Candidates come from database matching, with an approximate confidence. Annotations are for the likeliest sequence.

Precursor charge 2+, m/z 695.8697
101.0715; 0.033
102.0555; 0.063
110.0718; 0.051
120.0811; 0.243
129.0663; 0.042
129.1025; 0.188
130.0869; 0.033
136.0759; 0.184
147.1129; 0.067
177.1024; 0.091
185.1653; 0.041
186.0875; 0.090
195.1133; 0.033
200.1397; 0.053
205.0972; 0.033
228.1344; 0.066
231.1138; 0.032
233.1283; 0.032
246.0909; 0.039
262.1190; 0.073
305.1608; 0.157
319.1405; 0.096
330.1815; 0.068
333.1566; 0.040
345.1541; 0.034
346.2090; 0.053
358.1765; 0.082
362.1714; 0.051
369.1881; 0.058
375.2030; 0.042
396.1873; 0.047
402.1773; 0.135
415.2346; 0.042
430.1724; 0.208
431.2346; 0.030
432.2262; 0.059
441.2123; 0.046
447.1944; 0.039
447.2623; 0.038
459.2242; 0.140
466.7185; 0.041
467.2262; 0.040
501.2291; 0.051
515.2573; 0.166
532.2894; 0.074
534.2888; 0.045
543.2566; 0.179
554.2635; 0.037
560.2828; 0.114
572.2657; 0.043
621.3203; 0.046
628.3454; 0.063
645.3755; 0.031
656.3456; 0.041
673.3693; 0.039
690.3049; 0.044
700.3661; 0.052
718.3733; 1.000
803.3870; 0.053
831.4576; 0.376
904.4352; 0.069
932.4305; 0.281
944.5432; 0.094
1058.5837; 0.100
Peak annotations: 101.0715 is a2; 120.0811 is immonium F; 129.0663 is b2; 129.1025 is y1-H2O; 130.0869 is y1-NH3; 147.1129 is y1; 177.1024 is internal GF-CO; 186.0875 is b3; 200.1397 is y2-H2O; 205.0972 is internal GF; 228.1344 is internal NI; 262.1190 is internal FN; 305.1608 is a4; 319.1405 is internal GFN; 333.1566 is b4; 346.2090 is y4; 375.2030 is internal FNI; 430.1724 is b5-NH3; 432.2262 is internal GFNI; 447.1944 is b5; 501.2291 is internal PSSTGA; 532.2894 is a6; 534.2888 is y6; 543.2566 is b6-NH3; 560.2828 is b6; 621.3203 is y7; 645.3755 is a7; 656.3456 is b7-NH3; 673.3693 is b7; 700.3661 is y8-H2O; 718.3733 is y8; 831.4576 is y9; 944.5432 is y10; 1058.5837 is y11
Top hit: GAGFNIIPSSTGAAK (confidence 99%)
Molecular formula: C61H99N17O20 | Calculated monoisotopic mass: 1389.7252 Da | Mass error: -0.3 ppm | Bonds covered: 10 of 14 | From protein: glyceraldehyde-3-phosphate dehydrogenase (phosphorylating) (TPI/GAP, D7FP79) | Protein positions: 452-466 | Measured neutral mass: 1389.725 Da

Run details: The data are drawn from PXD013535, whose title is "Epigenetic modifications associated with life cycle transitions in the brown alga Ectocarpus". The sample analysed here came from Ectocarpus siliculosus. Experimental condition: strain: Ec32; material: histones from isolated nuclei; extract: acid-extracted histones, SDS-PAGE gel band, protease digest. The enzyme used for digestion was trypsin. Spectra from Q Exactive HF-X, fragmentation method HCD.